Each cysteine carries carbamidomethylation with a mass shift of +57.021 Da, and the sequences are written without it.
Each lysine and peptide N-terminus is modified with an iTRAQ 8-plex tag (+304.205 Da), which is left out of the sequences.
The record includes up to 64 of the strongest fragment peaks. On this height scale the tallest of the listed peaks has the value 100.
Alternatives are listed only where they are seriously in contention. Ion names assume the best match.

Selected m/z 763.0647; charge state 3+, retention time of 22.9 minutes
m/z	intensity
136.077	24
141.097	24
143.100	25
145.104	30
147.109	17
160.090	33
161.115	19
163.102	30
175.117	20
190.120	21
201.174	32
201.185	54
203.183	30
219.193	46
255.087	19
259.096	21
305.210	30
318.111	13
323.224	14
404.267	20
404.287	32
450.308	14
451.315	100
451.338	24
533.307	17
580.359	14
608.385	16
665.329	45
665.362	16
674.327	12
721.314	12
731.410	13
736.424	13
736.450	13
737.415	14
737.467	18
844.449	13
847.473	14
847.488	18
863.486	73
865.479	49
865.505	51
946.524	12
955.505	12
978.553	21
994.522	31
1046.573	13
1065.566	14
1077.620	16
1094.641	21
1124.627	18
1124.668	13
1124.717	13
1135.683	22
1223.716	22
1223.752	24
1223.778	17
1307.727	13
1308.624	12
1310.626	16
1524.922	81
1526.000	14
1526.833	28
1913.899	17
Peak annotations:
451.315	y1
736.450	y4
865.505	y5
665.329	b4
863.486	b6
994.522	b7
1065.566	b8
847.488	y5-H2O
318.111	int. MAD
Assignment: TGSDVVMADEIEN(deam)GLK
Est. probability: 65%
Measured neutral mass: 2286.172 Da

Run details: Derived from Arachis hypogaea. Recorded for this sample: run type: fraction series; material: shell; extract: high-pH reversed-phase peptide fraction; itraq channels: mixed treatment conditions. The peptides result from digestion with trypsin. The spectra were recorded on TripleTOF 5600.